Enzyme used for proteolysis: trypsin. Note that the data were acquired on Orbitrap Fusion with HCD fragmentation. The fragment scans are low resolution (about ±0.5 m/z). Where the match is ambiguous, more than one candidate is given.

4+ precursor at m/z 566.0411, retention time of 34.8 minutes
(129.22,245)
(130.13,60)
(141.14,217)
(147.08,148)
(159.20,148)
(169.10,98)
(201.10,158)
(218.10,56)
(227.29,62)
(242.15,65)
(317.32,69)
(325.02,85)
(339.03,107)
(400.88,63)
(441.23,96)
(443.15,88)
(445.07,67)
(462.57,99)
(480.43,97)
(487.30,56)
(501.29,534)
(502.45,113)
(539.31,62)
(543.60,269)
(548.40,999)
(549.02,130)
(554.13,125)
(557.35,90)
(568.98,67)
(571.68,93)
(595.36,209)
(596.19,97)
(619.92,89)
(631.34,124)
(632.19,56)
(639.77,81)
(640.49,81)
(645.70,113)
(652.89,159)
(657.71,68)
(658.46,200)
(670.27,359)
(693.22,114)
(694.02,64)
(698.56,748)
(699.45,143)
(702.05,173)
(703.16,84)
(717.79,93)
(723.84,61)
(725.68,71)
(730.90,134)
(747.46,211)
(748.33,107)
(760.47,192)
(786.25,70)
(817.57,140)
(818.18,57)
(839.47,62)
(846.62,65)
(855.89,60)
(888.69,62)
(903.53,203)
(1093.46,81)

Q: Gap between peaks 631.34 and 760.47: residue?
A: Here the gap is 129.13, a match for glutamate (E) with its residue mass of 129.04.

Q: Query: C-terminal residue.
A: Lysine, K.

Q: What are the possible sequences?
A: APSATEATKSNSDLKEWQVAK 0.99

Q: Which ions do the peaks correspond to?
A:
* 698.56 = y19(3+)
* 501.29 = y8(2+) or b15(3+)
* 141.14 = a2
* 760.47 = y6
* 201.10 = y2-NH3
* 147.08 = y1
* 817.57 = y14(2+)
* 730.90 = y20(3+)
* 631.34 = y5
* 169.10 = b2
* 557.35 = b6
* 317.32 = y3
* 888.69 = y7
* 839.47 = b9-H2O
* 218.10 = y2
* 632.19 = y5 13C

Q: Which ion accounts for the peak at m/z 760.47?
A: m/z 760.47: y6, the last 6 residues (EWQVAK), charge 1+.

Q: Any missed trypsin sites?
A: 2, after K9 and K15.

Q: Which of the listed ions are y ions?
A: y1, y2, y3, y5, y6, y7, y14, y19 and y20.

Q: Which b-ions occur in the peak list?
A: b2 and b6.